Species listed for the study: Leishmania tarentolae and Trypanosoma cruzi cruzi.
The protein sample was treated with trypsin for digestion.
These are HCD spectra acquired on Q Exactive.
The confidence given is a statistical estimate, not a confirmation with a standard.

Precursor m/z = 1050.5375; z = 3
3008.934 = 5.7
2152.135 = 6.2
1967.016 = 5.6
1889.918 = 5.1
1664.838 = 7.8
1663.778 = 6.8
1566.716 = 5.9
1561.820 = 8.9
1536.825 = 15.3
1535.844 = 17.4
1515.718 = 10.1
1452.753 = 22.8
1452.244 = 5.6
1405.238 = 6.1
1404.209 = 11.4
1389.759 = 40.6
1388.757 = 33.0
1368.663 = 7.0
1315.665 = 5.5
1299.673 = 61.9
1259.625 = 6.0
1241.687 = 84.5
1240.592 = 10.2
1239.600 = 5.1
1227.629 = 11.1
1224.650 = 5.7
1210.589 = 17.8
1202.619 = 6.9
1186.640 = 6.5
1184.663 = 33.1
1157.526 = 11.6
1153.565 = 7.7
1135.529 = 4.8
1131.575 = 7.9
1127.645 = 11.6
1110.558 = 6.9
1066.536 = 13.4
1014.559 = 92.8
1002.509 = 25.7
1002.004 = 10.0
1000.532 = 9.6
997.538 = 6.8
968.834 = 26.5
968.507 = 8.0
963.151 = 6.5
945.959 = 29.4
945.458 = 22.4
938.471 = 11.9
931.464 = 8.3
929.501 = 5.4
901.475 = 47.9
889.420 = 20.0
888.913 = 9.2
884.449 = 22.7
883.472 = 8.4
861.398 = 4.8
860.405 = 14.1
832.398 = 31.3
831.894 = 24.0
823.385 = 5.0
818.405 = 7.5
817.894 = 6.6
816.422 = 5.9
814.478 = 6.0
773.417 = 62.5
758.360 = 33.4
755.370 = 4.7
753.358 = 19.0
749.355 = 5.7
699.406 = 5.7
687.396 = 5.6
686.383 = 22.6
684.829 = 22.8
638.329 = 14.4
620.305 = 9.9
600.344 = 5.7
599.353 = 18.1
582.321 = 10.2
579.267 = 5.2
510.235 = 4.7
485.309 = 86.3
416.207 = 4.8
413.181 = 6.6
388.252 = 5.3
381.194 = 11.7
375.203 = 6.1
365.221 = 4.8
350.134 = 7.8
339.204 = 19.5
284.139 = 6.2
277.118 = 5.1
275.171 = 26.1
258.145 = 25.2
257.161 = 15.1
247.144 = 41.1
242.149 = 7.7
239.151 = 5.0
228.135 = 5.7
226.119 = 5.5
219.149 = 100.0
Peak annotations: y2 275.171, y3 388.252, y4 485.309, y5 599.353, y6 686.383, y7 773.417, y8 901.475, y9 1014.559, y10 1127.645, y11 1184.663, y12 1241.687, y13 1388.757, y26(2+) 1452.244, b2 247.144, y2-H2O 257.161, y2-NH3 258.145, y5-NH3 582.321, y8-H2O 883.472, y9-NH3 997.538, y12-NH3 1224.650, b16-H2O(2+) 945.959, a2 219.149, int. GGI 228.135, int. LQ 242.149, int. EF 277.118, int. PW 284.139, int. PIQ 339.204, int. FGGI 375.203, int. PPW 381.194, int. PWE 413.181, int. PPWE 510.235, int. PPWEK 638.329, int. PPWEKD 753.358, y13 isotope 1389.759
Possible identities:
#1 FVPPWEKDGKTAEEFFGGILQSSNPIQK (very high, 99%)
PTMs: none; Matched intensity: 55%; Bonds covered: 13 of 27; Neutral mass: 3148.591 Da; Stretches of unproven order: F1-V2, P3-F15, Q27-K28